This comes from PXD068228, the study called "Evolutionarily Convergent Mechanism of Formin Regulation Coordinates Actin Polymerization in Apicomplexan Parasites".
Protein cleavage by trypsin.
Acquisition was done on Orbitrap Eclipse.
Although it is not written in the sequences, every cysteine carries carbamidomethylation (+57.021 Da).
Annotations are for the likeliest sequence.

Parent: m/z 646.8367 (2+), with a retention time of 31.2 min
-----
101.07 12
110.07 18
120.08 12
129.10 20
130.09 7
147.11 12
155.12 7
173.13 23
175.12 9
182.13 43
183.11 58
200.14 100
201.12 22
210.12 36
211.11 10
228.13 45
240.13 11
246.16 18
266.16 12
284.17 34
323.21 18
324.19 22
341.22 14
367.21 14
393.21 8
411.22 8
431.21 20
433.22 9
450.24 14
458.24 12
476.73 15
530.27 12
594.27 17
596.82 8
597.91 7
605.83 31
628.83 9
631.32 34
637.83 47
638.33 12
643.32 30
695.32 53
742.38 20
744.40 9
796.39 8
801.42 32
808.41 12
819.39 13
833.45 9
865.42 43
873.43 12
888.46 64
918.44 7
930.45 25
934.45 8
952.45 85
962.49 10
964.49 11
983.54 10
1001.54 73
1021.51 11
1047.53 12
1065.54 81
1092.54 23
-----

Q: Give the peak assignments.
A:
a2+	200.14
y8+	952.45
y9+	1065.54
y9-CH4SO+	1001.54
y8-CH4SO+	888.46
LS-H2O internal	183.11
y5+	695.32
precursor-H2O++	637.83
b2+	228.13
y7+	865.42
b2-H2O+	210.12
y2+	284.17
y5-CH4SO+	631.32
y7-CH4SO+	801.42
LS-CO internal	173.13
LS internal	201.12
b3-NH3+	324.19
y1-H2O+	129.10
y3+	431.21
imm(H)	110.07
b3-H2O+	323.21
y4+	594.27
y8++	476.73
y3-CH4SO+	367.21
b3+	341.22
y6+	808.41
y1+	147.11
a1+	101.07
y4-CH4SO+	530.27
y9-H2O+	1047.53
precursor-NH3++	638.33
y2-H2O+	266.16
b2-NH3+	211.11
y6-CH4SO+	744.40
y7++	433.22
y8-H2O+	934.45
b4-NH3+	411.22
y1-NH3+	130.09

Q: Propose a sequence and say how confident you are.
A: QVLSGITYM[Oxidation]HK (prob. 99%)